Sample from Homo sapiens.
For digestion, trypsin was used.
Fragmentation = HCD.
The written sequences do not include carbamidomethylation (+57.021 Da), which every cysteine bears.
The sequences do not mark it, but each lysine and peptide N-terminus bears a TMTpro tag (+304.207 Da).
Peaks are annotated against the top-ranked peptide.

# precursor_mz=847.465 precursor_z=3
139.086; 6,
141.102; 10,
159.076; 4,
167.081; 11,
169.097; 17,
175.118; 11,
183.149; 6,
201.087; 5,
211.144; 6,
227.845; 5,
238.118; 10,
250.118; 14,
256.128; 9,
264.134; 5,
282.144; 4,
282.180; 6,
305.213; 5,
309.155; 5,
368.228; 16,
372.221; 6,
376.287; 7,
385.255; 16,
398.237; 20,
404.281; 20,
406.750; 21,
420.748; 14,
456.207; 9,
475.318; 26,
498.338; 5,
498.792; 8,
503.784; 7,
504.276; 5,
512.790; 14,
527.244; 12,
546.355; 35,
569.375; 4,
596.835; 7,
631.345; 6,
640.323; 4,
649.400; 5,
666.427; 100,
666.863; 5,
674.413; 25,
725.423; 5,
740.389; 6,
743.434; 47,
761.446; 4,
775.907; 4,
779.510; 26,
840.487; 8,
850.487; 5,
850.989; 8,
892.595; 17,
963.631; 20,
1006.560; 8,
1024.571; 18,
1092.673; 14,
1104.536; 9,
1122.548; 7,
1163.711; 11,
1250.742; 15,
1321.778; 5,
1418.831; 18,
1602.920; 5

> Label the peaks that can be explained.
666.427,y6
743.434,b5-98
546.355,b3
779.510,y7
475.318,b2
674.413,b4
963.631,y9
404.281,b1
1024.571,b8-98
1418.831,y14
892.595,y8
169.097,internal PA
368.228,y3-17
385.255,y3
1250.742,y12
1092.673,y10
527.244,internal PASAEA
175.118,y1
1163.711,y11
141.102,internal PA-28
238.118,internal SPA-18
256.128,internal SPA
456.207,internal PASAE
1104.536,b8-18
850.989,y17^2+ iso1
840.487,b6-98
376.287,a1
1122.548,b8
211.144,internal LP
183.149,internal LP-28
282.180,internal LPA
1602.920,y16
264.134,internal PPS-18
850.487,y17^2+
498.338,y4
1321.778,y13
649.400,y6-17
201.087,internal AE
305.213,intact tag
569.375,y5
282.144,internal PPS
159.076,internal AS

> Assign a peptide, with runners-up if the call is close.
VAAQS[Phospho]PPSPASAEALLPALPLR
How sure: near certain, 99%
Alternatives: -

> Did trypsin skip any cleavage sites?
No, none.

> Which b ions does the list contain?
b1, b2, b3, b4 and b8.

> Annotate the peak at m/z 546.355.
m/z: 546.355 | Ion: b3 | Description: the first 3 residues (VAA), charge 1+